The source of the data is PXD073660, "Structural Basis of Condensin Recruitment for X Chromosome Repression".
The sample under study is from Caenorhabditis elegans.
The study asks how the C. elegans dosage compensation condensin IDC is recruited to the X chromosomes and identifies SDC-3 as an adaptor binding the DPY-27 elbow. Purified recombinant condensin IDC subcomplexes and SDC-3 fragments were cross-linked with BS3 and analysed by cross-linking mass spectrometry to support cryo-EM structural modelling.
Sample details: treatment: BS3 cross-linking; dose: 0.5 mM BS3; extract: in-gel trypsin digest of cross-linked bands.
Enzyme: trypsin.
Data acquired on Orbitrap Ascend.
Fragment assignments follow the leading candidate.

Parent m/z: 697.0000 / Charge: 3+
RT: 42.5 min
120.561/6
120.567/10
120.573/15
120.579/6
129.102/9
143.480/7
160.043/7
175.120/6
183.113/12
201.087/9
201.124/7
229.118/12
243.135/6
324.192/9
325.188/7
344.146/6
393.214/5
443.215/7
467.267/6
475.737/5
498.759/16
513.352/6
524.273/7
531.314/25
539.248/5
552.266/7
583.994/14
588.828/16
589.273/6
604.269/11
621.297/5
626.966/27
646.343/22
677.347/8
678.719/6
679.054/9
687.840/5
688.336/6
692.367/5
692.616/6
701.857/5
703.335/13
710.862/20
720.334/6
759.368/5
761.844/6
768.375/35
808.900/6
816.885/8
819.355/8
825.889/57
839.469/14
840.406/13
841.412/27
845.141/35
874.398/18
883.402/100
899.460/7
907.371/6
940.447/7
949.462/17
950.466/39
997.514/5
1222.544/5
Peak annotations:
y4: 513.352
y9++: 531.314
y10++: 588.828
y11++: 646.343
y12++: 710.862
y13++: 768.375
y14++: 825.889
y15++: 883.402
y15+++: 589.273
y16+++: 626.966
b3: 324.192
y1-H2O: 129.102
y12-H2O++: 701.857
y13-H2O++: 759.368
y14-H2O++: 816.885
y15-H2O++: 874.398
a2: 183.113
int(LD-CO): 201.124
int(LD): 229.118
int(LDD): 344.146
int(VLDD): 443.215
ID: (pyro)-QVLDDDEDDGFRSTPLRK
How sure: 0.90
PTMs: cyclisation to pyroglutamate on the N-terminus
Formula: C88H137N25O34
Calculated mass: 2087.9760 Da
Share of listed intensity explained: 49%
Protein: Condensin complex subunit dpy-26 (dpy-26, G5EGE9)
Protein's organism: Caenorhabditis elegans